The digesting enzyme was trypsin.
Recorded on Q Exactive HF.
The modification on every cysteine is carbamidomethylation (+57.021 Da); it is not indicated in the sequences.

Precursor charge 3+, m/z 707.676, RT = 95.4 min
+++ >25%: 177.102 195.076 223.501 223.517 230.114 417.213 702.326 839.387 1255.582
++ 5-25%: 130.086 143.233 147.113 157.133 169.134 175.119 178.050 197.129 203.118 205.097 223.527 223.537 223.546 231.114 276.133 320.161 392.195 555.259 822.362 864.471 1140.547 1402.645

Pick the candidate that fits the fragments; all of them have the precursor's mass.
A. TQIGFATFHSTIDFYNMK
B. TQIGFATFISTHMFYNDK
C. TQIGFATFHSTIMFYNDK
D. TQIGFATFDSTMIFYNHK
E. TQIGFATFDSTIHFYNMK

E, namely TQIGFATFDSTIHFYNMK.

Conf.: almost certain
Peaks accounted for: 130.086 = y1-NH3; 147.113 = y1; 177.102 = int. GF-CO; 205.097 = int. GF; 230.114 = b2; 276.133 = int. GFA; 320.161 = int. FAT; 392.195 = y3; 555.259 = y4; 702.326 = y5; 822.362 = y6-NH3; 839.387 = y6; 1140.547 = y9; 1255.582 = y10; 1402.645 = y11